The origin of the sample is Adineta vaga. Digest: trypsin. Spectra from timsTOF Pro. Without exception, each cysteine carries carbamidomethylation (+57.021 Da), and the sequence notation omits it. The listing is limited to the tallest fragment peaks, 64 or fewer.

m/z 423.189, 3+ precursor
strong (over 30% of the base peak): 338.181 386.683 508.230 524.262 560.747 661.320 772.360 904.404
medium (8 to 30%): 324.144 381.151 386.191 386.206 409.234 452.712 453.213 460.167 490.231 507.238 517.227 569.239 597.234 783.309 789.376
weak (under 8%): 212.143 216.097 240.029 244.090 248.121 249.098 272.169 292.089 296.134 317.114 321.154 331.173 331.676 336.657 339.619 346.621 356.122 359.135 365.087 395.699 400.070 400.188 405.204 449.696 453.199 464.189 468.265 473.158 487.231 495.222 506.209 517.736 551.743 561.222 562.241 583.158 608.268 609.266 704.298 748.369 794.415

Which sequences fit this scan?
* FSEDQHWYR	near certain

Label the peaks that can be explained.
338.18: y2; 524.26: y3; 661.32: y4; 789.38: y5; 904.40: y6; 452.71: y6(2+); 517.23: y7(2+); 560.75: y8(2+); 321.15: y2-NH3; 507.24: y3-NH3; 772.36: y5-NH3; 386.68: y5-NH3(2+); 508.23: y7-H2O(2+); 551.74: y8-H2O(2+); 216.10: int. DQ-CO; 244.09: int. DQ; 324.14: int. HW; 381.15: int. DQH; 460.17: int. SEDQ

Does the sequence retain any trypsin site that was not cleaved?
No, none.

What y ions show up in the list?
y2, y3, y4, y5, y6, y7 and y8.